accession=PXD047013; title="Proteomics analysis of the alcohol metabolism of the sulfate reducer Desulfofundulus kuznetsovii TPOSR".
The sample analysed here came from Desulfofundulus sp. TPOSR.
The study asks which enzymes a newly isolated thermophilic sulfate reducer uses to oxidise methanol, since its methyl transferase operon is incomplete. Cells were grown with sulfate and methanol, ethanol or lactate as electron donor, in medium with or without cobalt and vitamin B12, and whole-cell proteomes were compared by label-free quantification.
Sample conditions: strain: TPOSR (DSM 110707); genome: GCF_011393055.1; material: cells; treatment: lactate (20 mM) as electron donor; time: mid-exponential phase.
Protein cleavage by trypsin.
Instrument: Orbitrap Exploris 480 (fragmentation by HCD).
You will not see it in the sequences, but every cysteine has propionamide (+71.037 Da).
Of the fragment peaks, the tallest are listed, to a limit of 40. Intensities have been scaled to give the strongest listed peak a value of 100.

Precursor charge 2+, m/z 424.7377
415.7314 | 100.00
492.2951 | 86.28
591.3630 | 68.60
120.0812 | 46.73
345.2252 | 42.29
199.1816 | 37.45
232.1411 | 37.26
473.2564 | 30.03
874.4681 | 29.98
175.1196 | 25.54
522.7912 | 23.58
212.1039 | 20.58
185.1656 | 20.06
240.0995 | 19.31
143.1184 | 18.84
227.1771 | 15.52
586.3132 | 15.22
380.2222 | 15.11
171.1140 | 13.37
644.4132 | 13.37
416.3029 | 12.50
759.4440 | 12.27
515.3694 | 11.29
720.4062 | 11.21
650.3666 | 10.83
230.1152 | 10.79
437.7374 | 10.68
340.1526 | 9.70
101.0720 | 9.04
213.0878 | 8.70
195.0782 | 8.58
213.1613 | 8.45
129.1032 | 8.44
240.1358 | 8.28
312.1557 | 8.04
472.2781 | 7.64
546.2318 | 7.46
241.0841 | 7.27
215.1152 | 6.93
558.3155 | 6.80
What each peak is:
y1 +R: 175.12
y2 +G: 232.14
y3 +L: 345.23
y4 +F: 492.30
y5 +V: 591.36
y6 +E: 720.41
y2-17: 215.12
b2-18: 240.10
b2-17: 241.08
b3-17: 340.15
a1: 101.07
a2: 230.12
p-18^2: 415.73
int LG-28: 143.12
int LG: 171.11
F immonium: 120.08
Likeliest peptide: QEVFLGR
Confidence: 99%
Lower-ranked matches: nothing close
Mods: none
Elemental formula: C38H61N11O11
Calculated monoisotopic mass: 847.4552 Da
Backbone bonds with an ion: 6 of 6
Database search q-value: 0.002
Peptide ends: one end was not made by the enzyme
Residues the ladder does not order: none